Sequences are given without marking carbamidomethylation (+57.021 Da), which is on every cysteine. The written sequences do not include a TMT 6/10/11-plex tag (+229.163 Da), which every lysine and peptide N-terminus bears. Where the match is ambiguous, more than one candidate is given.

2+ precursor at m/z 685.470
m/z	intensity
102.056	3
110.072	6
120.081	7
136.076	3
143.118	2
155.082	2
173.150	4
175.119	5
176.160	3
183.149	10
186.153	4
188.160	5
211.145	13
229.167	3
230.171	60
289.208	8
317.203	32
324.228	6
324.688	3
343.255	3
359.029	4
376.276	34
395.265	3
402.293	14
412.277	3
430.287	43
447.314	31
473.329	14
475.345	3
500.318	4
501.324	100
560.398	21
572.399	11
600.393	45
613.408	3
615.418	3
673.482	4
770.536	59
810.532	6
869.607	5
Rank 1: SLAVPIIAK (highly likely, 90%)
Modifications: only the fixed ones; Explained intensity: 88%; Bonds covered: 8 of 8; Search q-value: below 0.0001
Explained peaks:
183.149,internal-PI-CO
211.145,internal-PI
230.171,tag ion
289.208,a1
317.203,b1
324.228,internal-PII
376.276,y1
395.265,internal-PIIA
402.293,a2
412.277,b2-H2O
430.287,b2
447.314,y2
473.329,a3
501.324,b3
560.398,y3
572.399,a4
600.393,b4
673.482,y4
770.536,y5
810.532,b6
869.607,y6

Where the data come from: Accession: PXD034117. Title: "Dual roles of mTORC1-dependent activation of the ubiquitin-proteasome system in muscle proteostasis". This sample is of Mus musculus origin. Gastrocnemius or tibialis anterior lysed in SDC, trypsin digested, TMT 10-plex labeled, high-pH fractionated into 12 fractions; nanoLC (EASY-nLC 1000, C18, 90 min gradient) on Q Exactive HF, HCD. Conditions of this sample: material: skeletal muscle. The proteins underwent trypsin digestion. Instrument used: Q Exactive HF.